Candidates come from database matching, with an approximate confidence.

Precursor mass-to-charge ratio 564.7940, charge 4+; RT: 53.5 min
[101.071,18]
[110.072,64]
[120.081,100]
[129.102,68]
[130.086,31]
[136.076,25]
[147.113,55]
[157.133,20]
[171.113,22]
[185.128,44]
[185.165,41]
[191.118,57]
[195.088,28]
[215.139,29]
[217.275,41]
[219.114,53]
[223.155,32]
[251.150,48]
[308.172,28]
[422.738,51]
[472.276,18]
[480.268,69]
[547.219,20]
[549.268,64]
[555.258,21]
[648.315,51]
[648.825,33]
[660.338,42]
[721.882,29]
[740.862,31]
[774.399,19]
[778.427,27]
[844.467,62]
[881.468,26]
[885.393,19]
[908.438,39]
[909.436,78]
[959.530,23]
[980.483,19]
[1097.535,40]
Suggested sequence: VLGHLQQGGAPTPFDRNYGTK - 60%; alternatively something unlisted - 40%
Measured neutral mass: 2255.147 Da
What each peak is: 101.07 imm Q | 110.07 imm H | 120.08 imm F | 129.10 y1-H2O | 130.09 y1-NH3 | 136.08 imm Y | 147.11 y1 | 185.17 a2 | 308.17 internal LGH | 549.27 y9++ | 648.32 y11++ | 740.86 y14++ | 1097.54 y9

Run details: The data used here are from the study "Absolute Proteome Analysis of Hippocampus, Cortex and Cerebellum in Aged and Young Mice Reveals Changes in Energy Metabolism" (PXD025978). The material is from Mus musculus. The protease here was trypsin. Fragmentation by HCD; spectra measured on Q Exactive HF.